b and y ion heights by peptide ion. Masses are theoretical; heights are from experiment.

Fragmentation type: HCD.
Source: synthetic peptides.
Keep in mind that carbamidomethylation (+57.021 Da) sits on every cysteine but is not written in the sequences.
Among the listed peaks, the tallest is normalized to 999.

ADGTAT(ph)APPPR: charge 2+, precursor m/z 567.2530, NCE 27
175.12=20 y1,
187.07=50 b2,
244.09=30 b3,
272.17=50 y2,
345.14=90 b4,
369.22=200 y3,
416.18=60 b5,
466.28=999 y4,
474.22=70 y9^2,
531.73=30 y10^2,
537.31=150 y5,
718.33=90 y6,
789.37=110 y7,
947.43=50 y9

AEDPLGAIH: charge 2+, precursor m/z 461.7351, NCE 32
156.08=859 y1,
201.09=999 b2,
255.66=20 y5^2,
269.16=390 y2,
304.18=669 y6^2,
316.11=320 b3,
340.20=180 y3,
361.70=40 y7^2,
397.22=789 y4,
413.17=30 b4,
510.30=410 y5,
583.27=20 b6,
607.36=979 y6,
722.38=350 y7,
851.43=20 y8

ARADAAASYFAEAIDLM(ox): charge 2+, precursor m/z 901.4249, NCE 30
166.05=999 y1,
279.14=639 y2,
394.16=270 y3,
414.21=110 b4,
485.25=100 b5,
507.25=150 y4,
512.75=210 b10^2,
548.26=170 b11^2,
556.28=120 b6,
578.29=70 y5,
612.79=300 b12^2,
627.32=200 b7,
648.30=160 b13^2,
714.35=130 b8,
877.42=400 b9,
1024.48=310 b10,
1095.52=320 b11,
1224.56=330 b12,
1295.60=330 b13,
1408.69=320 b14,
1523.71=370 b15

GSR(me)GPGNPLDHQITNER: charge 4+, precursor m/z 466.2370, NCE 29
175.12=60 y1,
235.13=30 b5^2,
263.64=10 b6^2,
304.16=20 y2,
315.18=20 b3,
320.66=50 b7^2,
369.19=20 b8^2,
372.20=110 b4,
380.70=20 y6^2,
408.21=300 y10^3,
418.20=60 y3,
449.23=140 y7^2,
506.74=190 y8^2,
519.25=250 y4,
520.26=40 b15^3,
526.27=300 b6,
563.29=200 y9^2,
611.81=999 y10^2,
615.80=20 b12^2,
632.34=190 y5,
640.32=290 b7,
697.34=30 y12^2,
760.39=140 y6,
897.45=70 y7,
1012.48=60 y8

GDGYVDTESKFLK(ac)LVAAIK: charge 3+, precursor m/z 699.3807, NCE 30
147.11=170 y1,
173.06=50 b2,
230.08=80 b3,
260.20=90 y2,
393.14=160 b4,
402.27=110 y4,
501.34=110 y5,
614.42=100 y6,
630.41=100 y11^2,
694.93=90 y12^2,
745.45=240 y13^2,
784.53=140 y7,
802.97=999 y14^2,
852.50=849 y15^2,
897.61=100 y8,
962.54=120 y17^2,
1044.68=140 y9

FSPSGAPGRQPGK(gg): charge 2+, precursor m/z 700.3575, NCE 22
235.11=20 b2,
415.23=60 y3,
419.19=10 b4,
427.24=20 y7^2,
476.21=10 b5,
547.25=190 b6,
583.31=999 y11^2,
626.82=70 y12^2,
756.41=10 y6,
853.46=410 y7,
924.50=30 y8,
981.52=30 y9,
985.48=60 b10,
1068.55=30 y10,
1165.61=30 y11

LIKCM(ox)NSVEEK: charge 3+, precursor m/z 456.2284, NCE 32
147.11=330 y1,
227.18=140 b2,
276.16=490 y2,
405.20=210 y3,
432.21=30 b7^2,
504.27=210 y4,
506.71=90 y8^2,
515.30=30 b4,
570.75=999 y9^2,
591.30=200 y5,
627.30=450 y10^2,
662.34=20 b5,
705.34=120 y6,
776.38=20 b6,
852.38=80 y7,
1012.41=340 y8,
1140.50=20 y9